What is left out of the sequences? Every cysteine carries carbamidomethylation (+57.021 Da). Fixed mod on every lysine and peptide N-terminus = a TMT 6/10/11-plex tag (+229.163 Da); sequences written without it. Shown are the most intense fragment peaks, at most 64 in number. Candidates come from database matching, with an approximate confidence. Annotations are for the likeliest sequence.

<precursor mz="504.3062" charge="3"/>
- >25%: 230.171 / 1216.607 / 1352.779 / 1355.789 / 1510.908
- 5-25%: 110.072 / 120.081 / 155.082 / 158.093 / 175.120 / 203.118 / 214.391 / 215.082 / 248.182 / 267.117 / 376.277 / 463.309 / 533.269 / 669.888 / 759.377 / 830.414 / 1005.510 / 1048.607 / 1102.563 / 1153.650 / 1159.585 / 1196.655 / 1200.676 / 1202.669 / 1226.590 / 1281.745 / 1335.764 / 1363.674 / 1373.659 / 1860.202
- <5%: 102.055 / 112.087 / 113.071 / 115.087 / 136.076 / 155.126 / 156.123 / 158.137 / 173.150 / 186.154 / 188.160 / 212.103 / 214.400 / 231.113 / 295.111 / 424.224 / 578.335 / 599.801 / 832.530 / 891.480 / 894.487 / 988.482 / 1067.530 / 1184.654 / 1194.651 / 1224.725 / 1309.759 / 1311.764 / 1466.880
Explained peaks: 376.277: y1 +K, 463.309: y2 +S, 578.335: y3 +D, 1224.725: y7, 832.530: b4, 1048.607: b6 +TD, 1510.908: precursor, 230.171: tag ion
Putative peptide: GTSKTDSK (confidence 90%)
Modifications: only the fixed ones | Matched intensity: 28% | Cleavages seen: 5 of 7 | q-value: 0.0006 | From protein: Serine/arginine-rich splicing factor 10 (SRSF10, O75494) | Protein's organism: Homo sapiens | Measured neutral mass: 1509.897 Da | Residues the ladder does not order: T2-K4

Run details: The sample was sourced from Homo sapiens. Sample details: strain: iPSC line with NKX2-1 GFP and SFTPC tdTomato reporters; material: iPSC-derived alveolar epithelial type 2 cells; genotype: doxycycline-inducible KRAS G12D in AAVS1; extract: whole proteome; tmt mix: doxycycline vs vehicle. Digested with trypsin. The peptides were measured on Q Exactive HF-X. The peak lists were processed by MaxQuant, which moves fragments of known charge to their 1+ m/z.